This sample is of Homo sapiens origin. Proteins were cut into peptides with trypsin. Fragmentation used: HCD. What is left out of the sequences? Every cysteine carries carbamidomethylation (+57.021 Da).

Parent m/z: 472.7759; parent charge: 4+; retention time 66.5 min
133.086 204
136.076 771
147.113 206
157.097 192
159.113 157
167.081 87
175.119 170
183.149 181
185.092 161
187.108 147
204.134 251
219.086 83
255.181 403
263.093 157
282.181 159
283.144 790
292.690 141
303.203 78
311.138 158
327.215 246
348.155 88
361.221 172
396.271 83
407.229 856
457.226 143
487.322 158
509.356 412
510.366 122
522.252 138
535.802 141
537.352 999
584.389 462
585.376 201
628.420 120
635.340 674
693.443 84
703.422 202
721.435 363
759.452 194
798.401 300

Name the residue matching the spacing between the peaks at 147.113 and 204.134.
Between the peaks lies a gap of 57.021, matching glycine (G), for which the residue mass is 57.021.

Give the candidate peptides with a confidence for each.
LGRPLPSPSYVHPALVGK - 99%

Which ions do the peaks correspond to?
y1+ at 147.11, y2+ at 204.13, y3+ at 303.20, y5+ at 487.32, y6++ at 292.69, y10++ at 535.80, b3+ at 327.22, b5+ at 537.35, b7+ at 721.44, b7++ at 361.22, y2-NH3+ at 187.11, b7-H2O+ at 703.42, a5+ at 509.36, a7+ at 693.44, internal PAL at 282.18, internal PSY at 348.16, Y immonium at 136.08

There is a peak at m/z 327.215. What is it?
Peak m/z 327.215 -> b3+: the first 3 residues (LGR), charge 1+.